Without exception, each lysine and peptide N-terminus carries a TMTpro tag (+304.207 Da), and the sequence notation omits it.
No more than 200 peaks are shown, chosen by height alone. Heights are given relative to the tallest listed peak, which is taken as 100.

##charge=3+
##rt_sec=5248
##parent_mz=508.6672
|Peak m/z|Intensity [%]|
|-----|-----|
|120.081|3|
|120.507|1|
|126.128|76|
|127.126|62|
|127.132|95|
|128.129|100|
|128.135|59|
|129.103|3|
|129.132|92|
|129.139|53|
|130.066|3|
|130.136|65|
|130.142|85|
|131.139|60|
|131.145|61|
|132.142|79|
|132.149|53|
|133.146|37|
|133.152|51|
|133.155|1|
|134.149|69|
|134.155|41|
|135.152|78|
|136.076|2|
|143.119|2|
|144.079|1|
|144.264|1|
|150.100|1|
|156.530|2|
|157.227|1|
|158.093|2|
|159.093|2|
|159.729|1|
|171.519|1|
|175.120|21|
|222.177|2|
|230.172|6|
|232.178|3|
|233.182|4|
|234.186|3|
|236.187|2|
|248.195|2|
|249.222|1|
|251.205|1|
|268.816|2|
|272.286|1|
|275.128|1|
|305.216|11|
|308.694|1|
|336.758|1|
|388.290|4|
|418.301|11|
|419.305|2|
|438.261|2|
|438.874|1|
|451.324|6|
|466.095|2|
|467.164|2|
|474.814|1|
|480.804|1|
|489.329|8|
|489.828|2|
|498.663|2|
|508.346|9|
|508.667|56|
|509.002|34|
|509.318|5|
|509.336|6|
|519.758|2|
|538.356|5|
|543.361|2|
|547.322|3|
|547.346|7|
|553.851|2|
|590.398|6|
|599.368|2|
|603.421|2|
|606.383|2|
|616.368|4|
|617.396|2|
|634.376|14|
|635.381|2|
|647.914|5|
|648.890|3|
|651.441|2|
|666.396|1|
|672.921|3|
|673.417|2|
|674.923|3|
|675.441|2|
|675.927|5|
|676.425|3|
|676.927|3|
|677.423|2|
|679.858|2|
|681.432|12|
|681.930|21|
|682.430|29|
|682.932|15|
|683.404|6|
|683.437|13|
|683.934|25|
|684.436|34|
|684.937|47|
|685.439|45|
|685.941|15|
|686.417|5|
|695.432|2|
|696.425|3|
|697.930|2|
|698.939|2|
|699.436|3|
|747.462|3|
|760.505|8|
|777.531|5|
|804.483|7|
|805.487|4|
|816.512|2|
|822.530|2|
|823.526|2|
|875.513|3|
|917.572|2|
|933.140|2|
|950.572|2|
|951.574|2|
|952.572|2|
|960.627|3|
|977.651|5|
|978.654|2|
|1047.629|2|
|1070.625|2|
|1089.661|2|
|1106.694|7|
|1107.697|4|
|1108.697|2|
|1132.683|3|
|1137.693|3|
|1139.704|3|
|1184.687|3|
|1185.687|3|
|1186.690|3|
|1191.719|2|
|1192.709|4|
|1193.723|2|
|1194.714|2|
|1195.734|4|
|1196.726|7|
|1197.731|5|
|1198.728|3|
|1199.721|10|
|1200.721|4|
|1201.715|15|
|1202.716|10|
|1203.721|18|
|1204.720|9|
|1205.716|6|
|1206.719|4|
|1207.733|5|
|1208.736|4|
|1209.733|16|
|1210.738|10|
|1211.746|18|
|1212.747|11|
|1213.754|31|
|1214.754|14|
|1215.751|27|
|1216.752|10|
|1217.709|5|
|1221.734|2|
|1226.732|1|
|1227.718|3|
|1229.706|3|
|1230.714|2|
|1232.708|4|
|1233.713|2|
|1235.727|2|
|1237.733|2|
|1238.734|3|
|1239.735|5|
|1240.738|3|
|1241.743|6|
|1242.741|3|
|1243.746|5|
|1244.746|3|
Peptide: IESIGLKR (confidence 0.99)
Chemical formula: C56[13C]14H124N14[15N]4O18; Monoisotopic mass: 1522.9692 Da; Share of listed intensity explained: 66%; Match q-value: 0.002; Precursor neutral mass: 1522.980 Da
Fragment assignments:
- 175.12: y1
- 777.53: y4
- 977.65: y6
- 489.33: y6²⁺
- 1106.69: y7
- 553.85: y7²⁺
- 418.30: b1
- 547.35: b2
- 634.38: b3
- 747.46: b4
- 804.48: b5
- 917.57: b6
- 675.44: b7²⁺
- 158.09: y1-NH3
- 590.40: y2-NH3
- 760.51: y4-NH3
- 960.63: y6-NH3
- 1089.66: y7-NH3
- 616.37: b3-H2O
- 606.38: a3
- 508.67: precursor³⁺
- 305.22: tag ion
- 126.13: tag reporter
- 127.13: tag reporter
- 127.13: tag reporter
- 128.13: tag reporter
- 128.14: tag reporter
- 129.13: tag reporter
- 129.14: tag reporter
- 130.14: tag reporter
- 130.14: tag reporter
- 131.14: tag reporter
- 131.15: tag reporter
- 132.14: tag reporter
- 132.15: tag reporter
- 133.15: tag reporter
- 133.15: tag reporter
- 133.16: tag reporter
- 134.15: tag reporter
- 134.16: tag reporter
- 135.15: tag reporter
- 419.31: b1 13C
- 489.83: y6²⁺ 13C
- 509.00: precursor³⁺ 13C
- 509.34: precursor³⁺ 13C2
- 635.38: b3 13C
- 805.49: b5 13C
- 978.65: y6 13C
- 1107.70: y7 13C
- 1108.70: y7 13C2

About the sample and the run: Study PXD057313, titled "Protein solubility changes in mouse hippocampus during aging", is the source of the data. Biological source: Mus musculus. Experimental condition: run type: fraction series; material: hippocampus; fraction: 14. The protein sample was treated with trypsin for digestion. Recorded with HCD fragmentation (instrument: Orbitrap Exploris 480).